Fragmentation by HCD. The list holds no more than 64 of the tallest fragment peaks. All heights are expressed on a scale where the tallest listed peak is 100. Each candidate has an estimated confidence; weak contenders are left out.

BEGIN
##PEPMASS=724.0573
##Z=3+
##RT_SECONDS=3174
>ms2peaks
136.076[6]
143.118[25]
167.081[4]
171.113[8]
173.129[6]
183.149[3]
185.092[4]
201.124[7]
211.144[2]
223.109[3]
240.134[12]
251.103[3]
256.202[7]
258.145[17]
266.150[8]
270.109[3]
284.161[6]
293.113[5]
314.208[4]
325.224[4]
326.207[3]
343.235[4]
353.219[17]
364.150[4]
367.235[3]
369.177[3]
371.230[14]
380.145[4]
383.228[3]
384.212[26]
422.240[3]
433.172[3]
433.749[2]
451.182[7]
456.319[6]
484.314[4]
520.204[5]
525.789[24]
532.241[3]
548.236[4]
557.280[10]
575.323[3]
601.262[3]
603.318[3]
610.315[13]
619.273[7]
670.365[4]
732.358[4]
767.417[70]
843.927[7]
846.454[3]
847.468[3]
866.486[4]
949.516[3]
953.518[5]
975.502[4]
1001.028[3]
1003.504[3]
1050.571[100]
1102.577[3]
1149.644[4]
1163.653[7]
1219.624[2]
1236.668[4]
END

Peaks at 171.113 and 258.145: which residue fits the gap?
For a gap of 87.032, the match is serine (S), with residue mass 87.032.

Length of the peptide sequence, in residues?
Residue count: 21.

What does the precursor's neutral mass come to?
First m/z − 1.00728, then × 3: 2169.150 Da.

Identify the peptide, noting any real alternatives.
1. GISLLSYEASVPSVPISTHGR, probability 99%

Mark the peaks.
y10+ at 1050.571, y7+ at 767.417, y7++ at 384.212, a2+ at 143.118, y10++ at 525.789, b4-H2O+ at 353.219, b3+ at 258.145, b4+ at 371.230, b3-H2O+ at 240.134, y5+ at 557.280, internal-SVP-H2O at 266.150, b2+ at 171.113, internal-IS at 201.124, y16++ at 843.927, internal-SYEA at 451.182, a5+ at 456.319, imm. Y at 136.076, internal-IS-CO at 173.129, internal-SVP at 284.161, y9+ at 953.518, internal-YE at 293.113, a4+ at 343.235, b5+ at 484.314, y12+ at 1236.668, y6+ at 670.365, internal-YEA at 364.150, y11+ at 1149.644, internal-SYE at 380.145, internal-ISL at 314.208, internal-PS-H2O at 167.081, y8+ at 866.486, internal-PS at 185.092, b11-H2O+ at 1102.577, y11++ at 575.323, internal-PI-CO at 183.149, internal-SY at 251.103, b10-H2O+ at 1003.504, internal-VPSV at 383.228, internal-SY-CO at 223.109, y8++ at 433.749, internal-PI at 211.144

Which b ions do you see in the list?
b2, b3, b4 and b5.